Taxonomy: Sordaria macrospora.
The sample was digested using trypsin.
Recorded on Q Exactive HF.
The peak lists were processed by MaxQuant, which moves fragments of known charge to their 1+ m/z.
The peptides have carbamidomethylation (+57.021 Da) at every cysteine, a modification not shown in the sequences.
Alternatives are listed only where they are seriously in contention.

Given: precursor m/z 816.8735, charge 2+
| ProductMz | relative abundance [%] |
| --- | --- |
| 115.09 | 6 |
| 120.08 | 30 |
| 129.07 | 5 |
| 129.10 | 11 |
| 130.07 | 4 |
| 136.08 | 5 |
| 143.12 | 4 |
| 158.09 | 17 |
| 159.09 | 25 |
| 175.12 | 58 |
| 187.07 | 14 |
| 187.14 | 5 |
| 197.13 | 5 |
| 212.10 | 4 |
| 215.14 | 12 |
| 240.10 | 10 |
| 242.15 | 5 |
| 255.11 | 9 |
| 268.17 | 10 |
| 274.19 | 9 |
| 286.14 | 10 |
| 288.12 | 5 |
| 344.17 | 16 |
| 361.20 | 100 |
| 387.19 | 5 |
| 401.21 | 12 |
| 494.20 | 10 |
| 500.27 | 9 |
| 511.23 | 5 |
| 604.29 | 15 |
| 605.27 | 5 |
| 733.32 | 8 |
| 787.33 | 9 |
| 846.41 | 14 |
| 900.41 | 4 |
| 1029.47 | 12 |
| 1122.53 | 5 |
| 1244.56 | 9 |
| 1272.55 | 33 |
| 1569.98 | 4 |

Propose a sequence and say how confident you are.
- [Gln->pyro-Glu]-QQDRFELENEWR (secure, 99%)

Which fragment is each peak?
y1 175.12 | y2 361.20 | y4 604.29 | y5 733.32 | y6 846.41 | y8 1122.53 | b2 240.10 | b4 511.23 | b6 787.33 | b7 900.41 | b8 1029.47 | b10 1272.55 | y1-NH3 158.09 | y2-NH3 344.17 | b4-NH3 494.20 | a2 212.10 | a10 1244.56 | imm. F 120.08 | imm. W 159.09

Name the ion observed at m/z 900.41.
It is b7 at m/z 900.41: the first 7 residues (QQDRFEL), charge 1+.